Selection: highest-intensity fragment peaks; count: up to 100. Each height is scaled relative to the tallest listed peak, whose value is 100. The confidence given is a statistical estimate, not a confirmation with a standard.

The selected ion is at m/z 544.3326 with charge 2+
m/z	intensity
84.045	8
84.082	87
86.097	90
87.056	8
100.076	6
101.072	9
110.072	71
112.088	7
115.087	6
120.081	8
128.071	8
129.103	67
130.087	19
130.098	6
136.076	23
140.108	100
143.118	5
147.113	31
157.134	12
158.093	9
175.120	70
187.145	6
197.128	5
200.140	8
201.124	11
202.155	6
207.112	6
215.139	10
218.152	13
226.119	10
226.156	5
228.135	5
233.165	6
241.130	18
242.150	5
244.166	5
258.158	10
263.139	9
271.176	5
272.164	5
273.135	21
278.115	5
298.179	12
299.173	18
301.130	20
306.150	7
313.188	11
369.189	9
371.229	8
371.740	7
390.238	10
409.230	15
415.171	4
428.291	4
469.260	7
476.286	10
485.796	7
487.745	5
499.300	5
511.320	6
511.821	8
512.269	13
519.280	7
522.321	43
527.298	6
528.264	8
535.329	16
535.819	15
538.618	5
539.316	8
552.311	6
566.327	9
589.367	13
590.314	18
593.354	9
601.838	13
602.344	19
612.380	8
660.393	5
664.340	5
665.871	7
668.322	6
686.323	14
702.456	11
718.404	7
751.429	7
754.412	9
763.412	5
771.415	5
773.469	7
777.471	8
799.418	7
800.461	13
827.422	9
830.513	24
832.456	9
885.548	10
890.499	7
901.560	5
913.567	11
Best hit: TRQIISTIR, 99%
Mods: none
Matched intensity: 26%
Bond coverage: 6 of 8
Source protein: Squalene synthase (FDFT1, P37268)
Organism: Homo sapiens
Order not shown by the fragments: T1-R2, S6-T7
Ion assignments: imm Q-NH3 (84.045); imm L/I (86.097); imm Q (101.072); imm R-NH3 (112.088); y1-NH3 (158.093); y1 (175.120); b2-NH3 (241.130); b2 (258.158); y2-NH3 (271.176); b5-NH3++ (298.179); b3-NH3 (369.189); y4 (476.286); b4 (499.300); precursor-H2O++ (535.329); precursor-NH3++ (535.819); y5 (589.367); b5 (612.380); y6 (702.456); b7 (800.461); y7 (830.513)

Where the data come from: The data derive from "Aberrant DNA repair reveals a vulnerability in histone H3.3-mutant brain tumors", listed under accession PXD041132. Material from Homo sapiens was analysed. Sample conditions: strain: U2OS; material: cells (histone gel bands from total extract). Protease: trypsin. Run on Q Exactive HF, fragmented with HCD.